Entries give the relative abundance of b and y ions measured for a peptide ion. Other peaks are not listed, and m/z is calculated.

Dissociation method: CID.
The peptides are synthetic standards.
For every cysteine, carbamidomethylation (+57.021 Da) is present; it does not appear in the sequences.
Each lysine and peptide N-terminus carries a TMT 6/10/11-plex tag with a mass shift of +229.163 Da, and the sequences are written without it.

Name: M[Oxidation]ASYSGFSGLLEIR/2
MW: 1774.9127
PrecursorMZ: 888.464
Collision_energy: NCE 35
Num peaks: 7
288.203 100 y2
991.557 100 y9
1078.589 100 y10
1241.652 50 y11
1328.684 50 y12
1399.722 100 y13
1488.724 100 b12

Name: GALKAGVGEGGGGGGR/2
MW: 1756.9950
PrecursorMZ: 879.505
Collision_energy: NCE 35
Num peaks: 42
287.192 3 b1
289.162 1 y3
323.649 1 y8(2+)
346.183 1 y4
358.229 9 b2
401.694 3 y10(2+)
403.205 4 y5
430.204 1 y11(2+)
460.226 4 y6
471.313 12 b3
517.248 50 y7
556.863 5 b8(2+)
621.385 7 b9(2+)
644.352 13 y13(2+)
646.290 5 y8
649.895 6 b10(2+)
678.406 7 b11(2+)
700.894 10 y14(2+)
703.312 33 y9
706.917 9 b12(2+)
735.427 10 b13(2+)
736.413 14 y15(2+)
763.938 8 b14(2+)
792.449 22 b15(2+)
802.380 29 y10
828.571 100 b4
859.402 37 y11
899.608 21 b5
930.439 48 y12
956.629 18 b6
1055.698 23 b7
1112.719 9 b8
1241.762 38 b9
1287.697 16 y13
1298.783 3 b10
1355.805 5 b11
1400.781 8 y14
1412.826 5 b12
1469.848 2 b13
1471.818 5 y15
1526.869 3 b14
1583.891 13 b15

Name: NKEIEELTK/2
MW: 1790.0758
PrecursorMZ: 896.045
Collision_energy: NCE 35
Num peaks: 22
344.213 9 b1
376.276 61 y1
472.302 4 b4(2+)
477.323 54 y2
536.824 12 b5(2+)
545.813 1 y7(2+)
590.407 82 y3
601.345 26 b6(2+)
701.471 44 b2
708.411 8 b8(2+)
719.450 79 y4
724.442 31 y8(2+)
830.514 94 b3
848.493 49 y5
943.598 42 b4
961.577 64 y6
1072.640 100 b5
1090.619 33 y7
1201.683 99 b6
1314.767 58 b7
1415.815 41 b8
1447.877 15 y8

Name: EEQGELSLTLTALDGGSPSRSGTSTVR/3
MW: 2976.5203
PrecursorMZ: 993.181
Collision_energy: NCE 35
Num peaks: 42
359.213 3 b1
488.255 5 b2
524.281 2 y10(2+)
567.797 1 y11(2+)
596.307 1 y12(2+)
616.314 14 b3
620.336 2 y6
624.818 100 y13(2+)
673.335 3 b4
682.332 3 y14(2+)
707.368 5 y7
738.874 1 y15(2+)
774.392 3 y16(2+)
802.378 11 b5
824.916 4 y17(2+)
863.469 1 y8
881.458 4 y18(2+)
915.462 12 b6
931.982 4 y19(2+)
950.501 4 y9
1002.494 4 b7
1032.040 5 y21(2+)
1047.554 1 y10
1088.582 11 y22(2+)
1115.578 7 b8
1136.087 3 b20(2+)
1153.103 3 y23(2+)
1179.603 2 b21(2+)
1181.614 12 y24(2+)
1208.114 2 b22(2+)
1216.626 5 b9
1245.643 10 y25(2+)
1248.629 6 y13
1258.638 2 b23(2+)
1302.154 3 b24(2+)
1310.165 6 y26(2+)
1329.710 4 b10
1352.677 5 b25(2+)
1402.212 11 b26(2+)
1430.758 2 b11
1614.879 3 b13
1729.906 29 b14

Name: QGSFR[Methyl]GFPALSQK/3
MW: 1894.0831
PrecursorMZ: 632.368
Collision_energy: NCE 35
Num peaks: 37
252.671 3 y2(2+)
296.187 3 y3(2+)
352.729 3 y4(2+)
358.229 20 b1
376.276 42 y1
388.247 5 y5(2+)
410.237 14 b5(2+)
415.250 9 b2
436.774 34 y6(2+)
438.748 25 b6(2+)
502.282 12 b3
504.334 45 y2
510.308 7 y7(2+)
512.282 30 b7(2+)
538.819 12 y8(2+)
560.809 18 b8(2+)
591.366 91 y3
596.327 35 b9(2+)
623.877 24 y9(2+)
649.351 16 b4
652.869 19 b10(2+)
696.385 17 b11(2+)
697.411 14 y10(2+)
704.450 33 y4
740.927 3 y11(2+)
760.415 16 b12(2+)
769.438 63 y12(2+)
775.488 18 y5
819.467 5 b5
872.540 100 y6
876.489 4 b6
1019.609 5 y7
1023.557 6 b7
1076.630 11 y8
1120.610 2 b8
1304.731 2 b10
1393.815 3 y10

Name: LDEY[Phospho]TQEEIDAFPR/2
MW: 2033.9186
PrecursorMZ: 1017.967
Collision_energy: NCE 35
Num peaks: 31
343.254 11 b1
419.240 9 y3
424.219 2 y7(2+)
458.281 51 b2
488.740 3 y8(2+)
490.277 100 y4
552.770 2 y9(2+)
587.324 14 b3
603.293 8 y10(2+)
605.304 18 y5
718.388 21 y6
724.808 3 y11(2+)
789.330 12 y12(2+)
830.353 19 b4
846.843 8 y13(2+)
847.431 25 y7
931.401 30 b5
976.473 43 y8
1059.460 15 b6
1104.532 18 y9
1188.502 31 b7
1205.580 17 y10
1317.545 21 b8
1430.629 15 b9
1448.609 22 y11
1545.656 54 b10
1577.652 12 y12
1616.693 11 b11
1692.679 11 y13
1763.761 15 b12
1860.814 4 b13

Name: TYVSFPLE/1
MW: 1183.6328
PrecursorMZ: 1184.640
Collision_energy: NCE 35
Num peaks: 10
358.197 1 y3
494.281 17 b2
505.266 1 y4
592.298 1 y5
593.350 38 b3
680.382 56 b4
827.450 100 b5
854.429 1 y7
924.503 6 b6
1037.587 31 b7